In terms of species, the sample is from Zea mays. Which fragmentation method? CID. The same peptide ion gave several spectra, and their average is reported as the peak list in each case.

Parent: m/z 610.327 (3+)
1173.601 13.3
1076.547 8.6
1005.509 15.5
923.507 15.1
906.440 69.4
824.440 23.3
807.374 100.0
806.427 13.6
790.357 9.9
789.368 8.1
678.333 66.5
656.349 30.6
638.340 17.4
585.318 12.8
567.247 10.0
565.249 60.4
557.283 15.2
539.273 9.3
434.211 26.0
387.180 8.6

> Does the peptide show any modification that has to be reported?
Modifications to report: none.

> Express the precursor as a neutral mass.
1827.959 Da [(m/z − 1.00728) × 3].

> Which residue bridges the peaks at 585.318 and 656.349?
The two peaks differ by 71.031; this matches alanine (A), residue mass 71.037.

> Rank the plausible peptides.
VAVTVDAPAVVELMMQR (prob. 99%)

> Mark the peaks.
807.374 = y6, 906.440 = y7, 678.333 = y5, 565.249 = y4, 656.349 = b7, 434.211 = y3, 824.440 = b9, 638.340 = b7-H2O, 1005.509 = y8, 923.507 = b10, 806.427 = b9-H2O, 1173.601 = y10, 585.318 = b6, 790.357 = y6-NH3, 1076.547 = y9, 387.180 = internal TVDA, 789.368 = y6-H2O

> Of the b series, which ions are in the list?
b6, b7, b9 and b10.

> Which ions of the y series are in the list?
y3, y4, y5, y6, y7, y8, y9 and y10.